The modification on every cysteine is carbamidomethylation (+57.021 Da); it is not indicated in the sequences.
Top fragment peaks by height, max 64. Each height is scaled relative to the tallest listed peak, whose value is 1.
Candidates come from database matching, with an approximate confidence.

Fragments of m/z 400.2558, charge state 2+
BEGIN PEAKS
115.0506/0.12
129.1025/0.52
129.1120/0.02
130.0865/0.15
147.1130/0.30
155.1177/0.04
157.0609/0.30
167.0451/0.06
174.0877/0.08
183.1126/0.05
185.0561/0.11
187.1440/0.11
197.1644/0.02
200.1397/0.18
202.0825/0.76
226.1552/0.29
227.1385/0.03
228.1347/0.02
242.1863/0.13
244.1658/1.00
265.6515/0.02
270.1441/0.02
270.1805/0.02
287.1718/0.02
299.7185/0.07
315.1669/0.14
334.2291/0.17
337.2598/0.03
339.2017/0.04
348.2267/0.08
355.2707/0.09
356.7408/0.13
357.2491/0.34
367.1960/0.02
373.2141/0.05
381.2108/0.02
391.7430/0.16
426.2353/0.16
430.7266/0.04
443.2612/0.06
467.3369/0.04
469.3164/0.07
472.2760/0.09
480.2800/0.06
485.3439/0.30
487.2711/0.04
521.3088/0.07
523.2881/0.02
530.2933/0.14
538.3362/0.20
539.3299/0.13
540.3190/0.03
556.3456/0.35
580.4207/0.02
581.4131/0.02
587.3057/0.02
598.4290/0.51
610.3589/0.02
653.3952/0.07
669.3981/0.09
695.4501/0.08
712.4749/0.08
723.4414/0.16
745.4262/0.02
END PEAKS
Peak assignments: 147.1130 (y1 +K), 244.1658 (y2 +P), 357.2491 (y3 +L), 485.3439 (y4 +K), 598.4290 (y5 +L), 299.7185 (y5 2+), 712.4749 (y6 +N), 356.7408 (y6 2+), 202.0825 (b2 +SN), 315.1669 (b3 +L), 443.2612 (b4 +K), 556.3456 (b5 +L), 653.3952 (b6 +P), 129.1025 (y1-H2O), 130.0865 (y1-NH3), 226.1552 (y2-H2O), 227.1385 (y2-NH3), 467.3369 (y4-H2O), 695.4501 (y6-NH3), 348.2267 (y6-NH3 2+), 185.0561 (b2-NH3), 426.2353 (b4-NH3), 538.3362 (b5-H2O), 174.0877 (a2), 287.1718 (a3), 391.7430 (prec-NH3 2+), 200.1397 (internal NL-CO), 228.1347 (internal NL), 242.1863 (internal LK), 355.2707 (internal LKL), 469.3164 (internal NLKL)
Rank 1: SNLKLPK - 0.99
Modifications: none; Chemical formula: C36H66N10O10; Precursor error: +0.9 ppm; Backbone bonds with an ion: 6 of 6; Order not fixed by the main ion series: none

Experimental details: Organism of origin: Homo sapiens. Fragmentation by HCD.